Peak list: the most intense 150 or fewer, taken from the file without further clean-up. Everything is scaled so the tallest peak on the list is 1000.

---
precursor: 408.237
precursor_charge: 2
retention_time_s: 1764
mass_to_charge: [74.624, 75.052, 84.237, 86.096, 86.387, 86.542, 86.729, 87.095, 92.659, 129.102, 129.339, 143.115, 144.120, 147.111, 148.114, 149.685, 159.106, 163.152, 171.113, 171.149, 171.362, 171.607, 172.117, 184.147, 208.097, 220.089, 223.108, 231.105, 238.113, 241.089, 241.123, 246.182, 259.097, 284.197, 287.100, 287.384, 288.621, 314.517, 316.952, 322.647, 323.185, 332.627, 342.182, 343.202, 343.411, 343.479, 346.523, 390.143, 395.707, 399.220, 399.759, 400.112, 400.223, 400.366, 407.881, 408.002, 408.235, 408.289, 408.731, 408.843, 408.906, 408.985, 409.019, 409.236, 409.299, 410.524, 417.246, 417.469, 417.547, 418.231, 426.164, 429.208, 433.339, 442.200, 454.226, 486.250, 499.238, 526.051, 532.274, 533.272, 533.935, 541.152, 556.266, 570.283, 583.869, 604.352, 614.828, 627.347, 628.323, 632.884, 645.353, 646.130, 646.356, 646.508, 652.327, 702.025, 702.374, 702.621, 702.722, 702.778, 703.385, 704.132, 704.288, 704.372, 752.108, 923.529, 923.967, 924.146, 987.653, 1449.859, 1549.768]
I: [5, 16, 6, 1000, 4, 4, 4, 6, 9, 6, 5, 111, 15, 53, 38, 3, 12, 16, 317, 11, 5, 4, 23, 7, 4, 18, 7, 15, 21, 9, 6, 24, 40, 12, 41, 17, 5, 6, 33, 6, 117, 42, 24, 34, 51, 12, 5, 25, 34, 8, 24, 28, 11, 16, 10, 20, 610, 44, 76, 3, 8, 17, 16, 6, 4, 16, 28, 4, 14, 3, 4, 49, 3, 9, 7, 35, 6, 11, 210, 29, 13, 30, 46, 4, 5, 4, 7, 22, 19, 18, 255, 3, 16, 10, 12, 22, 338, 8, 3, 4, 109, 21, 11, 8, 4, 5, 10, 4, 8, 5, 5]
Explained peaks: 147.111 y1 +K, 246.182 y2 +V, 417.246 y4 +GN, 532.274 y5 +D, 645.353 y6 +I, 323.185 y6++, 702.374 y7 +G, 171.113 b2 +LG, 284.197 b3 +I, 399.220 b4 +D, 570.283 b6 +GN, 129.102 y1-H2O, 343.202 y3-NH3, 400.223 y4-NH3, 627.347 y6-H2O, 628.323 y6-NH3, 652.327 b7-NH3, 408.235 precursor++, 287.100 internal DGN, 86.096 L/I immonium, 646.356 y6 13C
Matches:
1. LGIDGNVK 0.99
Modifications: none
Elemental formula: C35H62N10O12
Calculated mass: 814.4549 Da
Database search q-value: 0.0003

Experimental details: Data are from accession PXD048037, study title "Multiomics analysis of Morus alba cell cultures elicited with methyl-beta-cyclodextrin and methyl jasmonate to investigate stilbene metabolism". Material from Morus alba was analysed. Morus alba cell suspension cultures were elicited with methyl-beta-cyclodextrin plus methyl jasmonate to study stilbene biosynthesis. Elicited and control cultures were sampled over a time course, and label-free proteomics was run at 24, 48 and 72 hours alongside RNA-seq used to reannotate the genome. Conditions of this sample: material: suspension culture cells; extract: total protein, phenol extraction, tryptic digest. The proteins underwent trypsin digestion. Recorded with CID fragmentation (instrument: 6550 iFunnel Q-TOF LC/MS).